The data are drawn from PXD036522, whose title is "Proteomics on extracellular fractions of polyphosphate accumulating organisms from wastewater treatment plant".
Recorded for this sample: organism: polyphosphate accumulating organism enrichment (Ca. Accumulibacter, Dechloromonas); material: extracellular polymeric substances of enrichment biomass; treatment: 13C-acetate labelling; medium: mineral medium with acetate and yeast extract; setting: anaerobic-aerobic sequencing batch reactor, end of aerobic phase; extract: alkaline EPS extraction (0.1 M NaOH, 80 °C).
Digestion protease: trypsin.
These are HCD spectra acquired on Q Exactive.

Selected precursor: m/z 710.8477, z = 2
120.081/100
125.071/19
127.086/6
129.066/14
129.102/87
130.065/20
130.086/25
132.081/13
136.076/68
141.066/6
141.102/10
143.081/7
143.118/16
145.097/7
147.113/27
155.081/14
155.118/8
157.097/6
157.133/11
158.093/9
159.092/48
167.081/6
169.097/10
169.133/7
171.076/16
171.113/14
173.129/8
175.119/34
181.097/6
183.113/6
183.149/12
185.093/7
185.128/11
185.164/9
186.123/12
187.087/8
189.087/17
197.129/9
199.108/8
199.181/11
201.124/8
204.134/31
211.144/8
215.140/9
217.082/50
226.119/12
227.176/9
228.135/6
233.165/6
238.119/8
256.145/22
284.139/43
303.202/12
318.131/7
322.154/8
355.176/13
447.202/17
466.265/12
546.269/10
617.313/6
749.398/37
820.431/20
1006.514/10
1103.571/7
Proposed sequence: TDTPWAPWYVGK
ID confidence: confident
Formula: C69H93N15O18; Calculated monoisotopic mass: 1419.6823 Da; Matched intensity: 46%; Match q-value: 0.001; Measured neutral mass: 1419.681 Da; Residues whose order the peaks leave open: T1-D2, P7-W8
Peak assignments:
120.081/100 (unassigned)
125.071/19 (unassigned)
127.086/6 (unassigned)
129.066/14 (unassigned)
129.102/87 (y1-H2O+)
130.065/20 (unassigned)
130.086/25 (y1-NH3+)
132.081/13 (unassigned)
136.076/68 (immonium Y)
141.066/6 (unassigned)
141.102/10 (unassigned)
143.081/7 (unassigned)
143.118/16 (unassigned)
145.097/7 (unassigned)
147.113/27 (y1+)
155.081/14 (unassigned)
155.118/8 (unassigned)
157.097/6 (unassigned)
157.133/11 (unassigned)
158.093/9 (unassigned)
159.092/48 (immonium W)
167.081/6 (unassigned)
169.097/10 (unassigned)
169.133/7 (unassigned)
171.076/16 (unassigned)
171.113/14 (unassigned)
173.129/8 (unassigned)
175.119/34 (unassigned)
181.097/6 (unassigned)
183.113/6 (unassigned)
183.149/12 (unassigned)
185.093/7 (unassigned)
185.128/11 (unassigned)
185.164/9 (unassigned)
186.123/12 (y2-H2O+)
187.087/8 (unassigned)
189.087/17 (a2+)
197.129/9 (unassigned)
199.108/8 (unassigned)
199.181/11 (unassigned)
201.124/8 (unassigned)
204.134/31 (y2+)
211.144/8 (unassigned)
215.140/9 (unassigned)
217.082/50 (b2+)
226.119/12 (unassigned)
227.176/9 (unassigned)
228.135/6 (unassigned)
233.165/6 (unassigned)
238.119/8 (unassigned)
256.145/22 (unassigned)
284.139/43 (unassigned)
303.202/12 (y3+)
318.131/7 (b3+)
322.154/8 (unassigned)
355.176/13 (int PWA)
447.202/17 (int PWY)
466.265/12 (y4+)
546.269/10 (int PWYV)
617.313/6 (unassigned)
749.398/37 (y6+)
820.431/20 (y7+)
1006.514/10 (y8+)
1103.571/7 (y9+)